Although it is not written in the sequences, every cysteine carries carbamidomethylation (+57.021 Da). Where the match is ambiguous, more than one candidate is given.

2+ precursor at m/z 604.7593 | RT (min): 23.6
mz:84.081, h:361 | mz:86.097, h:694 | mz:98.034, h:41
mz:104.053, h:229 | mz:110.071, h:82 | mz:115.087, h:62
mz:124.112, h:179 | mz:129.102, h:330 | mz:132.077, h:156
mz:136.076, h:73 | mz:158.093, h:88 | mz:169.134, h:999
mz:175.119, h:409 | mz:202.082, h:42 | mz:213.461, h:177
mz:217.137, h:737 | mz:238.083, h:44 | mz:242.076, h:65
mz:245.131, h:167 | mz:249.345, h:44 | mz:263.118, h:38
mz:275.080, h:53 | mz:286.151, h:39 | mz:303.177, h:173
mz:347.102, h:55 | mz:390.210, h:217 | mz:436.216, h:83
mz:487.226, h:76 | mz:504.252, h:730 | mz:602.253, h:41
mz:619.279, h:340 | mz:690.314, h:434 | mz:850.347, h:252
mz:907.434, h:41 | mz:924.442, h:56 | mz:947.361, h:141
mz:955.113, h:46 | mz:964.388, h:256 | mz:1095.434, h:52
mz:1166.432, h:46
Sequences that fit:
1. IMNCADNSGAR - confident, 99%
Modified residues: only the fixed ones
Calculated mass: 1207.5074 Da
Mass error: -2.8 ppm
Bond coverage: 9 of 10
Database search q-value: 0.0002
Protein: Large ribosomal subunit protein uL14A (RPL23A, P0CX41)
Protein's organism: Saccharomyces cerevisiae
Measured neutral mass: 1207.504 Da
Peak labels:
- y1 +R, 175.12
- y3 +GA, 303.18
- y4 +S, 390.21
- y5 +N, 504.25
- y6 +D, 619.28
- y7 +A, 690.31
- y8 +C, 850.35
- y9 +N, 964.39
- y10 +M, 1095.43
- b2 +IM, 245.13
- y1-NH3, 158.09
- y3-NH3, 286.15
- y5-NH3, 487.23
- y6-NH3, 602.25
- y9-NH3, 947.36
- a2, 217.14
- int. NS, 202.08
- int. NC, 275.08
- int. CAD, 347.10
- immonium L/I, 86.10
- immonium M, 104.05

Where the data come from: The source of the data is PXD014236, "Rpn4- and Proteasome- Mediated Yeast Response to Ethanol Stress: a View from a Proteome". Taxonomy: Saccharomyces cerevisiae. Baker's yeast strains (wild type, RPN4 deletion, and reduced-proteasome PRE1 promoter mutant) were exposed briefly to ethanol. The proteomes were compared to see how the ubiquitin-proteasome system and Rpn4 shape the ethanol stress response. Sample conditions: medium: YPD. Proteins were proteolysed with trypsin. What were the spectra measured on? Q Exactive HF.